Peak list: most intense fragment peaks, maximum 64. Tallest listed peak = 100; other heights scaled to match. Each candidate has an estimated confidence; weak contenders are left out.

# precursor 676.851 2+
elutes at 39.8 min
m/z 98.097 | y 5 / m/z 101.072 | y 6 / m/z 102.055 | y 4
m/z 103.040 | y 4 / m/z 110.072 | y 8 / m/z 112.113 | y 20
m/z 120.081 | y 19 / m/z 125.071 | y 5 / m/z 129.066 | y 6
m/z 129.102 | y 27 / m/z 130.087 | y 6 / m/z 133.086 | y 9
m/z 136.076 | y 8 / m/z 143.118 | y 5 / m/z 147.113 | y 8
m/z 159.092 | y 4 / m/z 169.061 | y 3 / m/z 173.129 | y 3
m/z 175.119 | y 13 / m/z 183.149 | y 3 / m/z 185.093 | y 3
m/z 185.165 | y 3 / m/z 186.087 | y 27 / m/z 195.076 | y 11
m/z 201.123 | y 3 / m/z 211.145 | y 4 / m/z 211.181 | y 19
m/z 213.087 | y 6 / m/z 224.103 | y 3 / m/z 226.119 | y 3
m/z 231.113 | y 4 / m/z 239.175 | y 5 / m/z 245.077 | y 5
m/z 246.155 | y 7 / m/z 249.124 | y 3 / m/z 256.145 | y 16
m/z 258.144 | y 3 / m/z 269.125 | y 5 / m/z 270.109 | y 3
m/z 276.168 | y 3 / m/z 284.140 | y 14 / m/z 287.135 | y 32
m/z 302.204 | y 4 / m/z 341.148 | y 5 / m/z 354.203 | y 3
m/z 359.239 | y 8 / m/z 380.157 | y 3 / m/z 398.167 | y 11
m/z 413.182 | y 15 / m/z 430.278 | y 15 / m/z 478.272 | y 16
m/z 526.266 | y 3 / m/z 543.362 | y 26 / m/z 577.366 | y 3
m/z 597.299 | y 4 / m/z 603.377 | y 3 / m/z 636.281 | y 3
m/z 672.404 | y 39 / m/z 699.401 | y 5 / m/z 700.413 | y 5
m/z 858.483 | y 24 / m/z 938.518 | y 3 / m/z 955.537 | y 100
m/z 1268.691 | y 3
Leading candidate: (-17.03)-QTGQPWELALAR
Confidence: 99%
Theoretical neutral mass: 1351.6884 Da; Cleavages seen: 10 of 11; Observed mass: 1351.687 Da; Order not shown by the fragments: Q1-T2
Assignments:
- imm Q, 101.07
- imm E, 102.06
- imm W, 159.09
- y1, 175.12
- a2, 185.09
- int. GQ, 186.09
- b2-H2O, 195.08
- b2, 213.09
- int. QP, 226.12
- y2, 246.16
- int. PW-CO, 256.15
- int. TGQ-H2O, 269.13
- b3, 270.11
- int. PW, 284.14
- int. TGQ, 287.14
- y3, 359.24
- b4-H2O, 380.16
- b4, 398.17
- int. PWE, 413.18
- y4, 430.28
- y8 2+, 478.27
- int. PWEL, 526.27
- y5, 543.36
- y6, 672.40
- y7, 858.48
- y8-NH3, 938.52
- y8, 955.54

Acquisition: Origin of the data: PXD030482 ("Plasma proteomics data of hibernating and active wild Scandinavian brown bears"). Taxonomy: Ursus arctos arctos. Sample conditions: material: blood plasma (EDTA); extract: 50K MWCO filter permeate. Protease for the digest: trypsin. Instrument used: Q Exactive HF. Fragmentation used: HCD.